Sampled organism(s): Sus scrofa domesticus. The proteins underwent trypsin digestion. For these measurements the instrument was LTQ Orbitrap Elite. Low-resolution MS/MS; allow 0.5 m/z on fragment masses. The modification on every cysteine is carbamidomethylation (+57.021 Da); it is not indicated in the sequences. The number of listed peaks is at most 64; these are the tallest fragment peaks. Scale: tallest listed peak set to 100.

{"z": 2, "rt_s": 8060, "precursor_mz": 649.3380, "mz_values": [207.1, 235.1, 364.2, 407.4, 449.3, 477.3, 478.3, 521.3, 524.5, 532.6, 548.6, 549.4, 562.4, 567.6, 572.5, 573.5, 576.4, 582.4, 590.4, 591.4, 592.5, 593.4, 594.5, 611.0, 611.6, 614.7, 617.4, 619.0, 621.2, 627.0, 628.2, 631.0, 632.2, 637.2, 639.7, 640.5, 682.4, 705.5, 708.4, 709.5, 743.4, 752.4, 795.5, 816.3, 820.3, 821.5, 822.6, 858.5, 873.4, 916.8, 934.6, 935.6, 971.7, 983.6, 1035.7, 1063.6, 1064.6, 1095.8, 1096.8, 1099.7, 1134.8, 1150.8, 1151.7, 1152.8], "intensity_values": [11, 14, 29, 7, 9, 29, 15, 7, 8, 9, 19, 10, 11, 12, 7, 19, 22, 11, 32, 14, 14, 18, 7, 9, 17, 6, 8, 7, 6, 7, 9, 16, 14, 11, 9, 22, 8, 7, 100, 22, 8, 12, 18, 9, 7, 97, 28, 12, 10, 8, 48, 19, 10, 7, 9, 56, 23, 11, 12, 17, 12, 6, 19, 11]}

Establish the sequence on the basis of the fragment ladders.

The precursor sits at m/z 649.3380 with charge 2+, so the neutral mass is 1296.661 Da.

y-ion ladder, read starting at the C-terminus, from H2O plus a proton (19.018):
y 407.4: +388.4 = an unresolved gap
y 478.3: +70.9 = A
y 593.4: +115.1 = D
y 708.4: +115.0 = D
y 821.5: +113.1 = L/I
y 934.6: +113.1 = L/I
y 1063.6: +129.0 = E
y 1134.8: +71.2 = A
From: last y ion; to: whole peptide (MH+); difference: 162.9 = Y

b ions read from the N-terminal end; the starting point is a proton (1.007):
b2 235.1: +234.1 = a gap consistent with A + Y, or F + S, or H + P, or M(+15.99) + S
b3 364.2: +129.1 = E
b4 477.3: +113.1 = L/I
b5 590.4: +113.1 = L/I
b6 705.5: +115.1 = D
b7 820.3: +114.8 = D
b 1151.7: +331.4 = an unresolved gap
Step from the final b ion to the whole peptide (MH+ - H2O): 128.0 = K/Q

Between the cleavages of b 1151.7 and y 407.4, by the precursor mass: 260.4 = a gap consistent with E + M, or F + L/I, or L/I + M(+15.99), or P + Y

Combined: YAELLDDA<gap 260.4>(K/Q). These steps give only the mass of each gap. L stands for leucine or isoleucine, which have the same mass.

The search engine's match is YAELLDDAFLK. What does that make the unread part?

260.4: FL, 260.152 by calculation
The whole peptide comes to 1296.660 Da, against 1296.661 measured.

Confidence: very strong, 99%
Peak assignments:
- y6, 708.4
- y7, 821.5
- y9, 1063.6
- y8, 934.6
- b5, 590.4
- b3, 364.2
- b4, 477.3
- y7 M+1, 822.6
- y9 M+1, 1064.6
- y5-NH3, 576.4
- y6 M+1, 709.5
- parent-H2O++, 640.5
- b10, 1151.7
- y8 M+1, 935.6
- y5, 593.4
- y4, 478.3
- b5 M+1, 591.4
- b2, 235.1
- y10, 1134.8
- b10 M+1, 1152.8
- a5, 562.4
- a2, 207.1
- b8-H2O, 873.4
- a4, 449.3
- y9++, 532.6
- y5 M+1, 594.5
- b7, 820.3
- b6, 705.5
- b5-H2O, 572.5
- y3, 407.4